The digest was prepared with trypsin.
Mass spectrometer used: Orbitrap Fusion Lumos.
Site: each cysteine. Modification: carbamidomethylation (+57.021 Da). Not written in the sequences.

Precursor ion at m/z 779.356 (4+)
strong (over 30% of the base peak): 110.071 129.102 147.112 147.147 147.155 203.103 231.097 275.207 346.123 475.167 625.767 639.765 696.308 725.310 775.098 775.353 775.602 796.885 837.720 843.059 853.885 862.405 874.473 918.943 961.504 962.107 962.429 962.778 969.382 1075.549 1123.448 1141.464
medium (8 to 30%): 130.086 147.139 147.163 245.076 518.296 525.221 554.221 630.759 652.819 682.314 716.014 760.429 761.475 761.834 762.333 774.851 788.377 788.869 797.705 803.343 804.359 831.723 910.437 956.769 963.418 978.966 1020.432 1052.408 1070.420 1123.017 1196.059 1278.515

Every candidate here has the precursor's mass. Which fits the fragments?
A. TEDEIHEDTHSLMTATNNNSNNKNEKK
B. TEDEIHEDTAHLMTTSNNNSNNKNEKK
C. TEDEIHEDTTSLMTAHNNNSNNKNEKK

Selected: B, TEDEIHEDTAHLMTTSNNNSNNKNEKK.

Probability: 0.99
Fragment assignments: 147.112 is y1, 275.207 is y2, 518.296 is y4, 760.429 is y6, 874.473 is y7, 961.504 is y8, 1075.549 is y9, 796.885 is y14^2+, 862.405 is y15^2+, 918.943 is y16^2+, 716.014 is y19^3+, 843.059 is y22^3+, 962.107 is y25^3+, 231.097 is b2, 346.123 is b3, 475.167 is b4, 725.310 is b6, 969.382 is b8, 1070.420 is b9, 1141.464 is b10, 1278.515 is b11, 639.765 is b11^2+, 696.308 is b12^2+, 761.834 is b13^2+, 963.418 is b17^2+, 1020.432 is b18^2+, 129.102 is y1-18, 130.086 is y1-17, 788.377 is y14-17^2+, 910.437 is y16-17^2+, 978.966 is y17-17^2+, 1052.408 is b9-18, 1123.448 is b10-18, 630.759 is b11-18^2+, 803.343 is b14-18^2+, 203.103 is a2, 774.851 is precursor-18^4+, 775.098 is precursor-17^4+, 245.076 is internal ED, 110.071 is imm(H), 762.333 is b13^2+ isotope, 775.353 is precursor-17^4+ isotope, 775.602 is precursor-17^4+ 2nd isotope